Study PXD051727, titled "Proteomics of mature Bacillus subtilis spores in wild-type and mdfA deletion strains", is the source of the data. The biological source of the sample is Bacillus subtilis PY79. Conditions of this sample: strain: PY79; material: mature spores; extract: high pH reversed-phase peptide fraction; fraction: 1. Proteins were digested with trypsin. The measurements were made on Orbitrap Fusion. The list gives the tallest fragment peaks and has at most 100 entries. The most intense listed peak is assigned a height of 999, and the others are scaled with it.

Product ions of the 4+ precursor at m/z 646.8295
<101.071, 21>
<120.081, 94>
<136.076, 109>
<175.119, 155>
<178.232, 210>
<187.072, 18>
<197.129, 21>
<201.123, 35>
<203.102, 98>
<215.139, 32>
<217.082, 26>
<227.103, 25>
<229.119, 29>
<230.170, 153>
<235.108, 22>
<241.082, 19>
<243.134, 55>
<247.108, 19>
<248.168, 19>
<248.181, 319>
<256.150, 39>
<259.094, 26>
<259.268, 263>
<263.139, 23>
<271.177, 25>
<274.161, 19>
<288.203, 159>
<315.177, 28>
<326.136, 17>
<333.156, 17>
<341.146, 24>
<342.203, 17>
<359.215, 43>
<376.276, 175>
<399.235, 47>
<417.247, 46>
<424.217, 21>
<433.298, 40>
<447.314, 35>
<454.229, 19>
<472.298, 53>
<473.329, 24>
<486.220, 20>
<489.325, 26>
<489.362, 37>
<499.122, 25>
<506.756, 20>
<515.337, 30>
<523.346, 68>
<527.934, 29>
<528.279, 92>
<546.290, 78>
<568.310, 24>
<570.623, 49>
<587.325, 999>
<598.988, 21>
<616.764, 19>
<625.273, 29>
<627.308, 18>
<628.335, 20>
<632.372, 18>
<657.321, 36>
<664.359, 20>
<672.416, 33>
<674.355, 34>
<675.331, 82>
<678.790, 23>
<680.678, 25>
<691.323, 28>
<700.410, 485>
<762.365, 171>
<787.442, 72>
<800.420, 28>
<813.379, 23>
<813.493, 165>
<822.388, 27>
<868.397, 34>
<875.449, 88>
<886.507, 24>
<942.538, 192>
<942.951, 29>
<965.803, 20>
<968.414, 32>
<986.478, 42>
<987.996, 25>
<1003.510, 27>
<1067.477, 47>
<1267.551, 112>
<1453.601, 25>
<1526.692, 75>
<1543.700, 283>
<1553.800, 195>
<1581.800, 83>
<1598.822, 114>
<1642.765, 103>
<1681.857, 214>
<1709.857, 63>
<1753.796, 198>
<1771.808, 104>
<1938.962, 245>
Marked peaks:
ion	m/z
immonium Q	101.07
immonium Y	136.08
y1	175.12
int(LS)	201.12
int(LE-CO)	215.14
int(SE)	217.08
int(LD)	229.12
tag ion	230.17
int(EE-H2O)	241.08
int(LE)	243.13
int(EE)	259.09
int(VY)	263.14
y2-NH3	271.18
y2	288.20
int(LDI)	342.20
b1	359.22
y3-H2O	399.24
y3	417.25
b2	472.30
y4-H2O	528.28
y4	546.29
b3	587.33
y10-H2O++	625.27
y5-H2O	657.32
a4	672.42
y5	675.33
b4	700.41
y6	762.37
y13-NH3++	813.38
b5	813.49
y7	875.45
b6	942.54
y15++	942.95
y8-NH3	986.48
y8	1003.51
y10	1267.55
y12-NH3	1526.69
y12	1543.70
a11	1553.80
b11	1581.80
y13	1642.77
a12	1681.86
b12	1709.86
y14-H2O	1753.80
y14	1771.81
Candidate peptides:
1. [TMT6plex]-ELDILEVYLPEQLSEEELR + a potassium ion in place of a proton (+37.956 Da) (site open) - probable, 90%
Species: Bacillus subtilis
Measured neutral mass: 2583.289 Da